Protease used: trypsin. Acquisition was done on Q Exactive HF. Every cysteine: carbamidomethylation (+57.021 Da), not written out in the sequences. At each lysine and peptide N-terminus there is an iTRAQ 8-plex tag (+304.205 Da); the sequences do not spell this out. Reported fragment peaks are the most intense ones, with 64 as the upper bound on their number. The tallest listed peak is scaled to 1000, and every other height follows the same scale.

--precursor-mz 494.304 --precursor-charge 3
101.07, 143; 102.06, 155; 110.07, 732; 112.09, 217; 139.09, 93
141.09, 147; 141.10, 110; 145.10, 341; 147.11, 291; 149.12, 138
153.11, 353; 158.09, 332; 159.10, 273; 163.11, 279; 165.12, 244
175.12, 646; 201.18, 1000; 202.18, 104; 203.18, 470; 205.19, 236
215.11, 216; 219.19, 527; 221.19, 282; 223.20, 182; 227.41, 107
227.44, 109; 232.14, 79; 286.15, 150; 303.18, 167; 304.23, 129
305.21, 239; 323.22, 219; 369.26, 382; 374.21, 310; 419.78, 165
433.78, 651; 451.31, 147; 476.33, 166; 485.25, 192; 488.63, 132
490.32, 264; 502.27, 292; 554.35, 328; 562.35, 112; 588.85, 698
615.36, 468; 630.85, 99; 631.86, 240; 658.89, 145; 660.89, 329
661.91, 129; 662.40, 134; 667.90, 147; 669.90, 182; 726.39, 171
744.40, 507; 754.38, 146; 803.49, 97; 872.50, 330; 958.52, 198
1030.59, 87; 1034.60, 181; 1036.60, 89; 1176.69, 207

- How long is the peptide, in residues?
  It has 8 residues.

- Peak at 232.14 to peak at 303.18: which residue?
  They sit 71.04 apart, and that matches alanine (A) (residue mass 71.04).

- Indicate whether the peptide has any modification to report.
  No, none to report.

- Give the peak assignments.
  Q immonium = 101.07, E immonium = 102.06, R-NH3 immonium = 112.09, y1-NH3 = 158.09, y1 = 175.12, y2-NH3 = 215.11, y2 = 232.14, y3-NH3 = 286.15, y3 = 303.18, b1^2 = 369.26, y4 = 374.21, b2^2 = 433.78, y5-NH3 = 485.25, parent-NH3^3 = 488.63, b3^2 = 490.32, y5 = 502.27, b4^2 = 554.35, y6 = 615.36, y7-H2O = 726.39, y7 = 744.40

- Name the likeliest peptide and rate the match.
  KELQAAGR
Match probability: 0.99